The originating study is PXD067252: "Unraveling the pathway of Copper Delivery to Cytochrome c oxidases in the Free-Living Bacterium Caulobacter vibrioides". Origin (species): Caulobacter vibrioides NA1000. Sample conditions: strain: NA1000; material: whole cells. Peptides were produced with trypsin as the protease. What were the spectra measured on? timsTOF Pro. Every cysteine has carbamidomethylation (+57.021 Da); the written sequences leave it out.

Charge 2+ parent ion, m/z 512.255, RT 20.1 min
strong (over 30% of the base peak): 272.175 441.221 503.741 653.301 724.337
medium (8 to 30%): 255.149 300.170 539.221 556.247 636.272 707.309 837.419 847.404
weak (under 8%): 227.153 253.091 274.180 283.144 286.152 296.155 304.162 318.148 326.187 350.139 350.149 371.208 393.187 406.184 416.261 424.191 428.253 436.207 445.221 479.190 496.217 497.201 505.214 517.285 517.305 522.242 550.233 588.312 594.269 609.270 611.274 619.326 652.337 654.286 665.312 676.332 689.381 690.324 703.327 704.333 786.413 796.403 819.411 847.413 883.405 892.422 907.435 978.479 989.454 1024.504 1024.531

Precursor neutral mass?
Result 1022.495 Da; calc: (m/z − 1.00728) × 2.

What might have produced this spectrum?
WLAPDHER, 0.99

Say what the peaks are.
int DH = 253.091, a2+ = 272.175, y2-H2O+ = 286.152, b2+ = 300.170, y2+ = 304.162, y5-H2O++ = 318.148, b3+ = 371.208, y3-NH3+ = 424.191, y3+ = 441.221, int PDHE = 479.190, p-NH3++ = 503.741, y4-NH3+ = 539.221, y4+ = 556.247, y5-NH3+ = 636.272, y5+ = 653.301, y6-NH3+ = 707.309, y6+ = 724.337, y7-H2O+ = 819.411, y7+ = 837.419

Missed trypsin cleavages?
It has none.